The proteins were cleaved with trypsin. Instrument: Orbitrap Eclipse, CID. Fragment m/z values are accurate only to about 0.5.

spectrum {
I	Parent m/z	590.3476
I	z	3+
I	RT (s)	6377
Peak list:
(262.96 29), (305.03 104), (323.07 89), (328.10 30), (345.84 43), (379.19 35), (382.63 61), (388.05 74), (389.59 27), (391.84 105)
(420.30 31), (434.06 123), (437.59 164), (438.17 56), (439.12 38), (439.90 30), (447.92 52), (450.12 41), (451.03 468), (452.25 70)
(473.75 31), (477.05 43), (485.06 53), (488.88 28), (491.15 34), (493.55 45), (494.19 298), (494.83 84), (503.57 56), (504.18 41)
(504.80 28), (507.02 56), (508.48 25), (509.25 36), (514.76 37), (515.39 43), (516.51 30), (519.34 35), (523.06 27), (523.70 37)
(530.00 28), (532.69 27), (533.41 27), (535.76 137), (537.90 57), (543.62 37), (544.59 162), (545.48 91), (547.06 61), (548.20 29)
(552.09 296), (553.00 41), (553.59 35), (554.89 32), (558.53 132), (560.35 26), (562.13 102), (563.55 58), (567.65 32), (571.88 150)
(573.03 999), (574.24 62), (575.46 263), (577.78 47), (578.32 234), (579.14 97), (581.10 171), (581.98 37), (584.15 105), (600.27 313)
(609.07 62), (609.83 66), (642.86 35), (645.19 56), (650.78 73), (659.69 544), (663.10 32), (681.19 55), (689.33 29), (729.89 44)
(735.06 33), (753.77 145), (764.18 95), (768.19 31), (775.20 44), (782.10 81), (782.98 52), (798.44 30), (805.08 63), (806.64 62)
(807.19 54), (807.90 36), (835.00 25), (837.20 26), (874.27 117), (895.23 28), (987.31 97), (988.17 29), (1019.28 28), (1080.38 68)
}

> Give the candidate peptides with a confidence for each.
[TMTpro]-LDQNVITETK[TMTpro] 99%

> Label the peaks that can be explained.
mz,ion
659.69,b9++
451.03,y1
600.27,b8-H2O++
494.19,b6++
552.09,y2
437.59,b5++
544.59,b7++
535.76,b7-H2O++
434.06,y1-NH3
874.27,b5
584.15,precursor-H2O+++
391.84,y4++
987.31,b6
764.18,y4-H2O
782.10,y4
681.19,y3
782.98,y4 M+1
775.20,b4
553.00,y2 M+1
988.17,b6 M+1
895.23,y5

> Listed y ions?
y1, y2, y3, y4 and y5.